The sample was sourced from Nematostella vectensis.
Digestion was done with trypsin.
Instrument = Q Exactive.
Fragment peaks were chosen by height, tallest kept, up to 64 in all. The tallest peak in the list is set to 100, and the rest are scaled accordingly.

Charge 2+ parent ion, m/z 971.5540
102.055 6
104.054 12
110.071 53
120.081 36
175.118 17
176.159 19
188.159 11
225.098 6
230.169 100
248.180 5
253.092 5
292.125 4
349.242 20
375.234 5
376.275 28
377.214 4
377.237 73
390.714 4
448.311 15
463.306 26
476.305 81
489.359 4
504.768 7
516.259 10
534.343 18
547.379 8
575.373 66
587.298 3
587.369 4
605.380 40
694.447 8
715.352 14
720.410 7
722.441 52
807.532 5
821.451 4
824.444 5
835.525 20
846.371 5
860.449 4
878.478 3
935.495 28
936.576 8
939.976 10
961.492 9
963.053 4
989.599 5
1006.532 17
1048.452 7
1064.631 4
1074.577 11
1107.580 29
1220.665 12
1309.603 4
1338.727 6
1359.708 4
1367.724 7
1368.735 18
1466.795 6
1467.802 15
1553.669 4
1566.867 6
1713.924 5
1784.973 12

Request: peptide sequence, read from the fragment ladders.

Neutral mass 1941.093 Da (precursor m/z 971.5540, 2+).

Stepping through the y ions from the C-terminus, beginning from water plus a proton (19.018):
y1 376.275: +357.257 = K(+229.16)
y2 463.306: +87.031 = S
y3 534.343: +71.037 = A
y4 605.380: +71.037 = A
y5 720.410: +115.030 = D
y6 821.451: +101.041 = T
y7 878.478: +57.027 = G
y8 935.495: +57.017 = G
y9 1006.532: +71.037 = A
y10 1107.580: +101.048 = T
y11 1220.665: +113.085 = L/I
y12 1367.724: +147.059 = F
y13 1466.795: +99.071 = V
Intact peptide (MH+) less the final y ion: 475.31 = a gap (could be F + V, after taking off the terminal +229.16, in either order)

We read the b series from the N-terminus, starting from a proton (1.007):
b1 377.237: +376.230 = F with the terminal +229.16
b2 476.305: +99.068 = V
b3 575.373: +99.068 = V
b4 722.441: +147.068 = F
b5 835.525: +113.084 = L/I
b6 936.576: +101.051 = T
b 1064.631: +128.055 = a gap (could be Q, or A + G, in either order)

We match the spectrum to [+229.1629]-FVVFITAGGTDAASK[+229.1629], calculated mass 1941.098 Da. The mass differences alone cannot distinguish L from I.

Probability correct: 0.99
Marked peaks: 120.081: imm. F, 230.169: cleaved tag, 349.242: a1, 376.275: y1, 377.237: b1, 448.311: a2, 463.306: y2, 476.305: b2, 534.343: y3, 547.379: a3, 575.373: b3, 587.369: y4-H2O, 605.380: y4, 694.447: a4, 720.410: y5, 722.441: b4, 807.532: a5, 821.451: y6, 835.525: b5, 878.478: y7, 935.495: y8, 936.576: b6, 989.599: b7-H2O, 1006.532: y9, 1064.631: b8, 1107.580: y10, 1220.665: y11, 1367.724: y12, 1466.795: y13